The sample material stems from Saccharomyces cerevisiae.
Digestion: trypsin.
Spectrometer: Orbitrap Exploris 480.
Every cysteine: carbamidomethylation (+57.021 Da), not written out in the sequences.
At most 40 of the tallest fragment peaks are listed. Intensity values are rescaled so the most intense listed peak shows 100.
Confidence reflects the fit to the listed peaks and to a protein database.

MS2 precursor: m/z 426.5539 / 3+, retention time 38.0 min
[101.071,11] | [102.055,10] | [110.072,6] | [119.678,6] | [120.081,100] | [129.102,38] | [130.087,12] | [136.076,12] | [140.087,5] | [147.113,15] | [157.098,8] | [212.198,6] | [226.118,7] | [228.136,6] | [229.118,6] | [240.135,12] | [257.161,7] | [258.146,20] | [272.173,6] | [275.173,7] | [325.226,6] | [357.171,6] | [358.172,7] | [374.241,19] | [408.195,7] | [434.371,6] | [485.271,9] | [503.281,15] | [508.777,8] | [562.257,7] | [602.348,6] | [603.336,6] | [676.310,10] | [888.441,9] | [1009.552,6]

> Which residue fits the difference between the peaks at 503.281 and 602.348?
The gap equals 99.067 and corresponds to valine (V), which has a residue mass of 99.068.

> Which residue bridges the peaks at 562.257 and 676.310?
Delta = 114.053; match: asparagine (N) (residue mass 114.043).

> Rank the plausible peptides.
* FNKDGNVEVQK [99%]

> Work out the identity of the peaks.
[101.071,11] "immonium Q" | [102.055,10] "immonium E" | [110.072,6] "?" | [119.678,6] "?" | [120.081,100] "immonium F" | [129.102,38] "y1-H2O" | [130.087,12] "y1-NH3" | [136.076,12] "?" | [140.087,5] "?" | [147.113,15] "y1" | [157.098,8] "?" | [212.198,6] "?" | [226.118,7] "?" | [228.136,6] "internal VQ" | [229.118,6] "internal VE" | [240.135,12] "?" | [257.161,7] "y2-H2O" | [258.146,20] "y2-NH3" | [272.173,6] "?" | [275.173,7] "y2" | [325.226,6] "?" | [357.171,6] "?" | [358.172,7] "internal NKD" | [374.241,19] "y3" | [408.195,7] "?" | [434.371,6] "?" | [485.271,9] "y4-H2O" | [503.281,15] "y4" | [508.777,8] "y9²⁺" | [562.257,7] "b5" | [602.348,6] "y5" | [603.336,6] "?" | [676.310,10] "b6" | [888.441,9] "y8" | [1009.552,6] "?"

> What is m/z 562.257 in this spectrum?
m/z 562.257 = b5; the first 5 residues (FNKDG), charge 1+.

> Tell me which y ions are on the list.
y1, y2, y3, y4, y5, y8 and y9.

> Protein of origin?
Glutathione reductase (GLR1, P41921), residues 141 to 151.